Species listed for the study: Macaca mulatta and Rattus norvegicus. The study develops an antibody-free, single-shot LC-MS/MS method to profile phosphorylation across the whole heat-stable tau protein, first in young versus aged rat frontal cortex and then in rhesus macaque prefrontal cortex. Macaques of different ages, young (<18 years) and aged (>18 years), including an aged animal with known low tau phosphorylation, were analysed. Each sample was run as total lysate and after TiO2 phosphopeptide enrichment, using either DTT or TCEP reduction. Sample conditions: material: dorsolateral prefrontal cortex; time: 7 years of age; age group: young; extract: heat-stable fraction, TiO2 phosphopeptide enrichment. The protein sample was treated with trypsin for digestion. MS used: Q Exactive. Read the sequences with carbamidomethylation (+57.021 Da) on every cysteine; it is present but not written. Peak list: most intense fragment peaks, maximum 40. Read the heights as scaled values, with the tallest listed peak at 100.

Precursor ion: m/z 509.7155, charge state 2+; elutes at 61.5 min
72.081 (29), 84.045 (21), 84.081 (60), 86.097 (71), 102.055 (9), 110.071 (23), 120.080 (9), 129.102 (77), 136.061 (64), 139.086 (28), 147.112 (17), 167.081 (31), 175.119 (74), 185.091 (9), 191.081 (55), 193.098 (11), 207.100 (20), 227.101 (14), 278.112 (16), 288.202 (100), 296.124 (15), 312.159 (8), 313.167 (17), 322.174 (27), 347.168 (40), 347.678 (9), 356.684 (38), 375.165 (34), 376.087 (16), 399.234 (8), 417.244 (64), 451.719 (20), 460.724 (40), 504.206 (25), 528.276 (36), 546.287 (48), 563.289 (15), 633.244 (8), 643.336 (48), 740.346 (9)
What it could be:
1) (pyro)-QPS(ph)PEEIR, 0.50
2) (pyro)-QPS(ph)PEELR, 0.50
Observed mass: 1017.416 Da
Assignments, taking the likeliest candidate: y2 = 288.202, y1 = 175.119, imm. L/I = 86.097, y3 = 417.244, b2-18 = 191.081, y5 = 643.336, y4 = 546.287, p-98(2+) = 460.724, y6-98(2+) = 356.684, y4-18 = 528.276, b4-98 = 375.165, y5(2+) = 322.174, b5-98 = 504.206, a1 = 84.045, y5-18(2+) = 313.167, b3-98 = 278.112, b3 = 376.087, internal-PE = 227.101, imm. E = 102.055, b6-98 = 633.244, y3-18 = 399.234